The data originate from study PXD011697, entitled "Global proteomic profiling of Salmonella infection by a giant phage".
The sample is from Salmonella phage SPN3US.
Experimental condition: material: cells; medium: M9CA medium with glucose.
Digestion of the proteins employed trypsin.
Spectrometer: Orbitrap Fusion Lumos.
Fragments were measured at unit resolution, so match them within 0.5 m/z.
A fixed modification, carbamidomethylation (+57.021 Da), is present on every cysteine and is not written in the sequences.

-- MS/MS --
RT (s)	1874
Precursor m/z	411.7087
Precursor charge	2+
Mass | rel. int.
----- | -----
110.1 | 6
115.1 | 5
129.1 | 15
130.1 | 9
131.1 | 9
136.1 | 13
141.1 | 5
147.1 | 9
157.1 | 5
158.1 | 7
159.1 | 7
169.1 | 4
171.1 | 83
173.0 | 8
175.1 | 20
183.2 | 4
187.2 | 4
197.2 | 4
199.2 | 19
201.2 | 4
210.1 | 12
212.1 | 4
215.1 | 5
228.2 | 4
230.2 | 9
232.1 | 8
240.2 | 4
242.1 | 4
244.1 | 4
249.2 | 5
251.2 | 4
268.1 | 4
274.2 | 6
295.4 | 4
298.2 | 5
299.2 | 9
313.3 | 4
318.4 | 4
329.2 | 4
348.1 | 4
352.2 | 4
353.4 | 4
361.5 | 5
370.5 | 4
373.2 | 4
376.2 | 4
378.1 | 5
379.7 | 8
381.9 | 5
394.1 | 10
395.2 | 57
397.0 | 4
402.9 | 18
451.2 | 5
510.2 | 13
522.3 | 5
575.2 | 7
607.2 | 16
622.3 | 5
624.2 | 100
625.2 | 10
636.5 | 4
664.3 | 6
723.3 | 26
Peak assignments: y1 (175.1), y2 (232.1), y3 (395.2), y4 (510.2), y5 (624.2), y6 (723.3), b2 (199.2), b3 (313.3), y1-H2O (157.1), y1-NH3 (158.1), y2-NH3 (215.1), y5-NH3 (607.2), a2 (171.1), parent-H2O++ (402.9), imm. Y (136.1), y5 iso1 (625.2)
Peptide call: VVNDYGR
Confidence: 99%
Mods: none
Elemental formula: C35H55N11O12
Error: -0.4 ppm
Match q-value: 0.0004
Protein: Putative DNA-directed RNA polymerase beta subunit 5 (SPN3US_0241, G5DEY4)
Position in protein: 567-573
Neutral mass: 821.403 Da
Stretches of unproven order: none